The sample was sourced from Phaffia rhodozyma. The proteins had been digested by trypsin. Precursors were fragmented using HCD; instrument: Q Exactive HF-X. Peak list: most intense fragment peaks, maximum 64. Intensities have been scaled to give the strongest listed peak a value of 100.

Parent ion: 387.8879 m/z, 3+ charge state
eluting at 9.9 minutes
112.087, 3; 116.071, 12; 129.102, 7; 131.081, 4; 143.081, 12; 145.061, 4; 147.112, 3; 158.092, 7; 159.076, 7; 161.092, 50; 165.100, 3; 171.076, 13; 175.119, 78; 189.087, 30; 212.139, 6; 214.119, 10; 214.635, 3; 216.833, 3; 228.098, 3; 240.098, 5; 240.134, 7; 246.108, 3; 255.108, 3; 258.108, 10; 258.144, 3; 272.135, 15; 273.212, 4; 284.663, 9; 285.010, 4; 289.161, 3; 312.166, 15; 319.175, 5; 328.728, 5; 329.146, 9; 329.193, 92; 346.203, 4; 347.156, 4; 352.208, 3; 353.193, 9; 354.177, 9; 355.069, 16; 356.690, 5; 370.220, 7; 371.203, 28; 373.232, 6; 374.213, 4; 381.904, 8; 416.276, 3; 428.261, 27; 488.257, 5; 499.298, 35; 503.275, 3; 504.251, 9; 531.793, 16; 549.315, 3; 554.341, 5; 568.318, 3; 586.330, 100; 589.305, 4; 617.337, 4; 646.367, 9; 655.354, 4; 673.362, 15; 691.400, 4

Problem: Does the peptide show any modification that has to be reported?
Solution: The answer is no.

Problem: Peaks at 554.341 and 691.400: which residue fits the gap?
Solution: The separation is 137.059, consistent with histidine (H) at residue mass 137.059.

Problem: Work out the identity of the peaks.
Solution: 175.119: y1, 554.341: y5, 691.400: y6, 346.203: y6^2, 531.793: y11^2, 214.119: b3, 158.092: y1-NH3, 129.102: a2, 112.087: Imm-R-NH3

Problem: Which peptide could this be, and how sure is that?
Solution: VGGGSIHGPKPR, very high

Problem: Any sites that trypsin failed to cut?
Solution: No missed sites.